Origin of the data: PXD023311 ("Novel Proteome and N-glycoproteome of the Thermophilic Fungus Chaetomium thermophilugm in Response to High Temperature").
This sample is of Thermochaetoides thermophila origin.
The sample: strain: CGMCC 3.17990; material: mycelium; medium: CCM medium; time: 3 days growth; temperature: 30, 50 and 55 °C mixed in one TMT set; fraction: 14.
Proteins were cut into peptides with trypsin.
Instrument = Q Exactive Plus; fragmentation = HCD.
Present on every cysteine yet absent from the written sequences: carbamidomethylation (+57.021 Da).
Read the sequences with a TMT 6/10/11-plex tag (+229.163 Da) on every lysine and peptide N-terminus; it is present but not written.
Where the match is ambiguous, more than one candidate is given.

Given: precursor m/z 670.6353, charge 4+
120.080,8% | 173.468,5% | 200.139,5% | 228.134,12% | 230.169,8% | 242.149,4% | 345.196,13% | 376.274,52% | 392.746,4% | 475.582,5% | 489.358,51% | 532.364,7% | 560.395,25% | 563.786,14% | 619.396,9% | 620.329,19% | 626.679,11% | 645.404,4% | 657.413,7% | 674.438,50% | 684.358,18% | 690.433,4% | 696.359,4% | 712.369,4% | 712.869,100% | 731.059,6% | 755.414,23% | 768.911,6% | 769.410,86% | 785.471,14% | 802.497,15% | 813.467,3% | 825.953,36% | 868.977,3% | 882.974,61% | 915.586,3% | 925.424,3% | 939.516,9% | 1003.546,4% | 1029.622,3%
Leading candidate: DPNDREAVIQGIINLQNALK
Confidence: 99%
Molecular formula: C111[13C]8H201N31[15N]2O36
Calculated monoisotopic mass: 2678.5121 Da
Share of listed intensity explained: 85%
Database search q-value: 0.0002
Protein match: Cellobiose dehydrogenase-like protein (CTHT_0022390, G0S434)
Location: 671-690
Taxon: Chaetomium thermophilum
Measured neutral mass: 2678.512 Da
Labelled peaks: 200.139 internal IN-CO, 228.134 internal IN, 230.169 intact tag, 242.149 internal IQ, 345.196 b1, 376.274 y1, 489.358 y2, 560.395 y3, 563.786 b8++, 620.329 b9++, 657.413 y4-NH3, 674.438 y4, 684.358 b10++, 712.869 b11++, 769.410 b12++, 785.471 y5-NH3, 802.497 y5, 825.953 b13++, 882.974 b14++, 915.586 y6, 939.516 b15++, 1003.546 b16++, 1029.622 y7